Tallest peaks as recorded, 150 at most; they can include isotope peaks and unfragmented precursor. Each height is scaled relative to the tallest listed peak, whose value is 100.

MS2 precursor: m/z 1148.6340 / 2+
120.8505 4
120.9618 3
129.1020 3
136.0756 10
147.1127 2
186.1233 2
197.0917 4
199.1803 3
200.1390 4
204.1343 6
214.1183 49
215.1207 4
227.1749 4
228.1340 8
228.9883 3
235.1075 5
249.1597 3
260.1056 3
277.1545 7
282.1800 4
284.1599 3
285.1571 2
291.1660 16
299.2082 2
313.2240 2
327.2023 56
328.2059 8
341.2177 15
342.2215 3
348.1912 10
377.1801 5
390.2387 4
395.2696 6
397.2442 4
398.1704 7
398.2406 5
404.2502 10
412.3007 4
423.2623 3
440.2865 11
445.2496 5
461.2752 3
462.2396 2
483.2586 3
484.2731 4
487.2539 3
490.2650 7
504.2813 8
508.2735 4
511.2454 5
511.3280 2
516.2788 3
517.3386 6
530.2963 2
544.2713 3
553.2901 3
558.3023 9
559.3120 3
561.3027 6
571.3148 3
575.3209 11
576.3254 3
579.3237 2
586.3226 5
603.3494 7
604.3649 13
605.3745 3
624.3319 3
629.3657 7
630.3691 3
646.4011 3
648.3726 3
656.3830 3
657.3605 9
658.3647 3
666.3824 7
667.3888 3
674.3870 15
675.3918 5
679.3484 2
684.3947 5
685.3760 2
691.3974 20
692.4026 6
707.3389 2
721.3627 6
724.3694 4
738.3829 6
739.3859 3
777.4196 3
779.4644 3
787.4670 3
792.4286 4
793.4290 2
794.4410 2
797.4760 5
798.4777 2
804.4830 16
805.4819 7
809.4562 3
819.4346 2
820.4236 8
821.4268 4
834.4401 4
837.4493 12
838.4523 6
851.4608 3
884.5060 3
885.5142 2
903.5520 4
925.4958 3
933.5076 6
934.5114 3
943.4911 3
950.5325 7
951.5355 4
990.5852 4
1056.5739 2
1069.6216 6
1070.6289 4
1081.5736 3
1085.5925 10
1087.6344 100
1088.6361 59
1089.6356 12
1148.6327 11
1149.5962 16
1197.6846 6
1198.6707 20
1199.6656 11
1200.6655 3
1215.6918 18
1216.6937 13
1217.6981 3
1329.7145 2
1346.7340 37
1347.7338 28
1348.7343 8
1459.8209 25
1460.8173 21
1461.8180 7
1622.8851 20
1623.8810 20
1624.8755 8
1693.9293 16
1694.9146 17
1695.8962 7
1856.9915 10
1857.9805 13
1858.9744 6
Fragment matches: 129.1020 [y1-H2O], 136.0756 [imm. Y], 147.1127 [y1], 186.1233 [a2], 197.0917 [b2-NH3], 199.1803 [LL-CO internal], 200.1390 [NL-CO internal], 204.1343 [y2], 214.1183 [b2], 215.1207 [b2 isotope], 227.1749 [LL internal], 228.1340 [NL internal], 235.1075 [YA internal], 249.1597 [LY-CO internal], 260.1056 [MQ internal], 277.1545 [LY internal], 284.1599 [PSV internal], 291.1660 [y3], 299.2082 [a3], 327.2023 [b3], 328.2059 [b3 isotope], 341.2177 [NLL internal], 342.2215 [NLL internal isotope], 348.1912 [LYA internal], 390.2387 [LLY internal], 397.2442 [PSVL internal], 398.1704 [YAY internal], 404.2502 [y4], 423.2623 [b4-NH3], 440.2865 [b4], 461.2752 [LLYA internal], 484.2731 [PSVLS internal], 504.2813 [NLLY internal], 517.3386 [y5], 586.3226 [b5-NH3], 603.3494 [b5], 604.3649 [y6], 657.3605 [b6-NH3], 658.3647 [b6-NH3 isotope], 674.3870 [b6], 675.3918 [b6 isotope], 691.3974 [y7], 692.4026 [y7 isotope], 804.4830 [y8], 805.4819 [y8 isotope], 809.4562 [a7], 819.4346 [b7-H2O], 820.4236 [b7-NH3], 821.4268 [b7-NH3 isotope], 837.4493 [b7], 838.4523 [b7 isotope], 903.5520 [y9], 933.5076 [b8-NH3], 934.5114 [b8-NH3 isotope], 950.5325 [b8], 951.5355 [b8 isotope], 990.5852 [y10], 1069.6216 [y11-H2O], 1070.6289 [y11-H2O isotope], 1081.5736 [b9], 1087.6344 [y11], 1088.6361 [y11 isotope], 1089.6356 [y11 2nd isotope], 1148.6327 [precursor 2+], 1197.6846 [y12-H2O], 1198.6707 [y12-NH3], 1199.6656 [y12-NH3 isotope], 1200.6655 [y12-NH3 2nd isotope], 1215.6918 [y12], 1216.6937 [y12 isotope], 1217.6981 [y12 2nd isotope], 1329.7145 [y13-NH3], 1346.7340 [y13], 1347.7338 [y13 isotope], 1348.7343 [y13 2nd isotope], 1459.8209 [y14], 1460.8173 [y14 isotope], 1461.8180 [y14 2nd isotope], 1622.8851 [y15], 1623.8810 [y15 isotope], 1624.8755 [y15 2nd isotope], 1693.9293 [y16], 1856.9915 [y17], 1857.9805 [y17 isotope], 1858.9744 [y17 2nd isotope]
Peptide candidates:
1) VNLLYAYLMQPSVLSSLLSGK (high)
Modified residues: none
Theoretical neutral mass: 2295.2548 Da
Precursor error: -0.6 ppm
Backbone bonds with an ion: 19 of 20
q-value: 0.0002
Observed mass: 2295.253 Da
Residues whose order the peaks leave open: V1-N2

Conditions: Sample details: organism: Metallosphaera javensis and Candidatus Micrarchaeota ARM-1; material: whole cells; treatment: co-culture with symbiont ARM-1. Digestion of the proteins employed trypsin. Fragmentation: HCD; instrument: Orbitrap Exploris 480.